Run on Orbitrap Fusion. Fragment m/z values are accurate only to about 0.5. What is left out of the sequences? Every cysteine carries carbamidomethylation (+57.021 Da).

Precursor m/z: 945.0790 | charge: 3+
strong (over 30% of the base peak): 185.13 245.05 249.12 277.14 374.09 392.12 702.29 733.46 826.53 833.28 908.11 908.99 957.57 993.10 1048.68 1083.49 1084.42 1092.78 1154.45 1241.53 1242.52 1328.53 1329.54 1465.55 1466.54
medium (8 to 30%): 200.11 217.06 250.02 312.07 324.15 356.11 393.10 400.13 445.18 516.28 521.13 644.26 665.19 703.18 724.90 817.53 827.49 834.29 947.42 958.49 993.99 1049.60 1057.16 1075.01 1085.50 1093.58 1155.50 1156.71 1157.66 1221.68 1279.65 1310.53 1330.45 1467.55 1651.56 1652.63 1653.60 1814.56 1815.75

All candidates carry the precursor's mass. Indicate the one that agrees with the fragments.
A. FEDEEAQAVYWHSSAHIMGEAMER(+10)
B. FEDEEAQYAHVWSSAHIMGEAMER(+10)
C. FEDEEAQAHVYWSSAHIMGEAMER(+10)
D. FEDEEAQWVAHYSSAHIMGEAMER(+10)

The answer is A, FEDEEAQAVYWHSSAHIMGEAMER(+10).

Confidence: secure
Peaks accounted for:
y1: 185.13
a2: 249.12
b2: 277.14
b3-H2O: 374.09
b3: 392.12
b3 isotope: 393.10
y3: 445.18
y4: 516.28
b4: 521.13
y12++: 665.19
y6: 702.29
y13++: 733.46
y14-H2O++: 817.53
y14++: 826.53
y7: 833.28
y7 isotope: 834.29
y15++: 908.11
y16++: 957.57
y17++: 993.10
y18++: 1057.16
y9: 1083.49
y9 isotope: 1084.42
y19++: 1092.78
y10: 1154.45
y10 isotope: 1155.50
y21++: 1221.68
y11: 1241.53
y11 isotope: 1242.52
y12-H2O: 1310.53
y12: 1328.53
y12 isotope: 1329.54
y13: 1465.55
y13 isotope: 1466.54